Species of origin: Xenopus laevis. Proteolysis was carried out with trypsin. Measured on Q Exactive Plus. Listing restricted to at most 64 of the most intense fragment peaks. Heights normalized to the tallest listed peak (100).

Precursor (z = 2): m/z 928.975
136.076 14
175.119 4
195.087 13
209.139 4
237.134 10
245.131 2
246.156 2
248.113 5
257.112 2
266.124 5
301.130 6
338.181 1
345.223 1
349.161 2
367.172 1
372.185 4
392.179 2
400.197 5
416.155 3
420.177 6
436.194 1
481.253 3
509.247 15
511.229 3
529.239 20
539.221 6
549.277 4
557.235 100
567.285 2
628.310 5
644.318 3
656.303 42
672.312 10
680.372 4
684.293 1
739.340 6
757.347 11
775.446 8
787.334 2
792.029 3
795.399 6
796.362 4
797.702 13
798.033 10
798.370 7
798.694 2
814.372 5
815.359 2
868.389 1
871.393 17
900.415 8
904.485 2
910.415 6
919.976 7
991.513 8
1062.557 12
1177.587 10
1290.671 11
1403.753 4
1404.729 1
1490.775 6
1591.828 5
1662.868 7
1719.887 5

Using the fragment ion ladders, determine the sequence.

Charge 2+ and m/z 928.975 put the neutral mass of the precursor at 1855.935 Da.

From the C-terminus, the y series, with water plus one proton (19.018) as its origin:
y1 175.119: +156.101 = R
y2 246.156: +71.037 = A
y3 345.223: +99.067 = V
y(n) 775.446: +430.223 = an unresolved gap
y(n) 904.485: +129.039 = E
y(n) 991.513: +87.028 = S
y(n) 1062.557: +71.044 = A
y(n) 1177.587: +115.030 = D
y(n) 1290.671: +113.084 = L/I
y(n) 1403.753: +113.082 = L/I
y(n) 1490.775: +87.022 = S
y(n) 1591.828: +101.053 = T
y(n) 1662.868: +71.040 = A
y(n) 1719.887: +57.019 = G
Difference between MH+ and the last y ion: 137.06 = H

b series, read from the N-terminus, starting from a proton (1.007):
b2 195.087: +194.080 = a mass that would fit G + H
b3 266.124: +71.037 = A
b4 367.172: +101.048 = T
b6 567.285: +200.113 = a mass that would fit L/I + S, or T + V
b7 680.372: +113.087 = L/I
b8 795.399: +115.027 = D

Reading, N- to C-terminus: HGATSLLDASE[430.223]VAR (unresolved stretches are given as masses). Read L as L or I.

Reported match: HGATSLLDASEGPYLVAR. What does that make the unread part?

GPYL weighs 430.222, for the gap of 430.223.
Whole peptide: calculated 1855.943 Da, measured 1855.935.

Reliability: confident
Peak identities: 175.119 [y1+]; 246.156 [y2+]; 345.223 [y3+]; 775.446 [y7+]; 904.485 [y8+]; 991.513 [y9+]; 1062.557 [y10+]; 1177.587 [y11+]; 1290.671 [y12+]; 1403.753 [y13+]; 1490.775 [y14+]; 1591.828 [y15+]; 1662.868 [y16+]; 1719.887 [y17+]; 195.087 [b2+]; 266.124 [b3+]; 367.172 [b4+]; 567.285 [b6+]; 680.372 [b7+]; 795.399 [b8+]; 248.113 [b3-H2O+]; 349.161 [b4-H2O+]; 436.194 [b5-H2O+]; 549.277 [b6-H2O+]; 919.976 [p-H2O++]; 136.076 [imm Y]